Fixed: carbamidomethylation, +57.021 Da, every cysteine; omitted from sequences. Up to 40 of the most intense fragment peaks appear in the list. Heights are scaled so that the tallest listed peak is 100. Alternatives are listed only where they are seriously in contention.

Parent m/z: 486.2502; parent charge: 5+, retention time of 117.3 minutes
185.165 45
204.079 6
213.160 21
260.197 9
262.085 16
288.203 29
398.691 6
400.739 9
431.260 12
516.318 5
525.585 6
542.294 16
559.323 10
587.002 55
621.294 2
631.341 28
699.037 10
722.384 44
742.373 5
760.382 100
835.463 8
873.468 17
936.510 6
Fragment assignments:
722.384  y6
262.085  b2
542.294  y5-NH3
431.260  y4
699.037  y19^3+
559.323  y5
260.197  y2
835.463  y7
936.510  y8
621.294  b12^2+
Top hit: TCAASDRTGHALLHTLYQGNLK (prob. 90%)
Molecular formula: C103H167N33O33S
Theoretical neutral mass: 2426.2125 Da
Precursor mass error: +0.9 ppm
Intensity explained: 29%
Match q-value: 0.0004
Organism: Pseudomonas putida
Measured neutral mass: 2426.215 Da

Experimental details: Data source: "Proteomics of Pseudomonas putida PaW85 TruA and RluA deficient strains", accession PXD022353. Organism: Pseudomonas putida KT2440. Sample conditions: strain: PaW85 (KT2440 isogenic); material: whole cells; genotype: truA deletion; medium: M9 glucose + casamino acids; time: mid-log phase. The proteins had been digested by trypsin. For these measurements the instrument was LTQ Orbitrap XL.